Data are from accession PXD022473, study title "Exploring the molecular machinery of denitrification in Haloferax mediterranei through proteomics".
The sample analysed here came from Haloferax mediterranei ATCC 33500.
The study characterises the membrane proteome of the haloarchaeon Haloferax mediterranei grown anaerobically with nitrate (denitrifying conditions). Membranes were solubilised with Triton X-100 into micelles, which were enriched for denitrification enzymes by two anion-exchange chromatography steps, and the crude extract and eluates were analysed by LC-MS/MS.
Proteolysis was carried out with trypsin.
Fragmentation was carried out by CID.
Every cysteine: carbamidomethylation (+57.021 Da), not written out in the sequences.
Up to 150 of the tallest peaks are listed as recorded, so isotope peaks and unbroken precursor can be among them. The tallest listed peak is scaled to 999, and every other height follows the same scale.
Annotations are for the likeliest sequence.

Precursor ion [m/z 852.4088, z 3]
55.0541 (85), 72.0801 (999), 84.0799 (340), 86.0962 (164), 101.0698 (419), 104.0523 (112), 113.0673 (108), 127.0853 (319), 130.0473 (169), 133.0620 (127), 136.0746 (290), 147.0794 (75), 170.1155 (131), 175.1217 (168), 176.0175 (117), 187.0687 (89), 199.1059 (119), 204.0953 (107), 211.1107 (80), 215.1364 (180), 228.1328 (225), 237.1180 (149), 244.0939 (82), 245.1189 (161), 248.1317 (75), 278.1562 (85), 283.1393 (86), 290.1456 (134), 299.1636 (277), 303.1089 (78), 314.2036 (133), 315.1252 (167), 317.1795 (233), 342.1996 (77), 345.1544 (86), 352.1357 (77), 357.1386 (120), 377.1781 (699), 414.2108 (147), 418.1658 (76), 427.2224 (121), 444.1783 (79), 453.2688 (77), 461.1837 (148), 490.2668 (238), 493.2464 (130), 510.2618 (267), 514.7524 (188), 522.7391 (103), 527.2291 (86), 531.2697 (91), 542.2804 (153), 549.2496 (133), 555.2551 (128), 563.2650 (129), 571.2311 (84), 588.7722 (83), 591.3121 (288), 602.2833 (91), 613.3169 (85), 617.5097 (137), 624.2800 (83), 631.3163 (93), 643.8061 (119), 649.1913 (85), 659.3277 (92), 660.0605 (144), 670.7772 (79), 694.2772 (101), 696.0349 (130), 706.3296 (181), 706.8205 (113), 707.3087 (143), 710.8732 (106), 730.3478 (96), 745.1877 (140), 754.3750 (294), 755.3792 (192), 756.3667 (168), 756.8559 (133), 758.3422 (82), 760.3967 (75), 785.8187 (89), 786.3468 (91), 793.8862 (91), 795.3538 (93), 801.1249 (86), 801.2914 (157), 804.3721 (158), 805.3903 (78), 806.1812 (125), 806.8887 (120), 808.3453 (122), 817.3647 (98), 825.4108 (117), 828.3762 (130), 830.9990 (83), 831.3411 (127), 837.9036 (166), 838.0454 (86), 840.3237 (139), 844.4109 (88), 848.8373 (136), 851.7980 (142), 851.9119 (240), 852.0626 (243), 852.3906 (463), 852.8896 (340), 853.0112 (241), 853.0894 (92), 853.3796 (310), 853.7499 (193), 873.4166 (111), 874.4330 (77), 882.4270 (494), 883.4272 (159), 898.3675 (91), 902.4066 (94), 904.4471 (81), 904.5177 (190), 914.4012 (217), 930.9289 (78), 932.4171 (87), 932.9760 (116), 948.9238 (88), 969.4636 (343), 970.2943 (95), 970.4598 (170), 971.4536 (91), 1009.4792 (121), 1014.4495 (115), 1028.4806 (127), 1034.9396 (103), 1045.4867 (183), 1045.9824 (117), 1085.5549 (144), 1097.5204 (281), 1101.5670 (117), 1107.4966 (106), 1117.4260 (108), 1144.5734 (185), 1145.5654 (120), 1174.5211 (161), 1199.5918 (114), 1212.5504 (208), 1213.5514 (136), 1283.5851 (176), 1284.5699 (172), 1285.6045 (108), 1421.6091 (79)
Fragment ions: 175.1217 = y1; 290.1456 = y2; 377.1781 = y3; 490.2668 = y4; 591.3121 = y5; 754.3750 = y6; 825.4108 = y7; 882.4270 = y8; 969.4636 = y9; 1097.5204 = y10; 1212.5504 = y11; 1283.5851 = y12; 706.3296 = y13++; 659.3277 = b6; 932.4171 = b9; 1045.4867 = b10; 1144.5734 = b11; 793.8862 = b15++; 237.1180 = y4-NH3++; 510.2618 = b5-H2O; 914.4012 = b9-H2O; 1028.4806 = b10-NH3; 828.3762 = b16-H2O++; 215.1364 = a2; 228.1328 = VQ internal; 244.0939 = DQ internal; 72.0801 = imm V; 86.0962 = imm L/I; 101.0698 = imm Q; 104.0523 = imm M; 136.0746 = imm Y; 755.3792 = y6 isotope; 883.4272 = y8 isotope; 970.4598 = y9 isotope; 1213.5514 = y11 isotope
Shortlist: {"EIGK(carb)GMGDTLVQADQSGAYTLSDR": "80%", "(carb)-EIGKGMGDTLVQADQSGAYTLSDR": "10%"}
The doubt is over which residue is modified.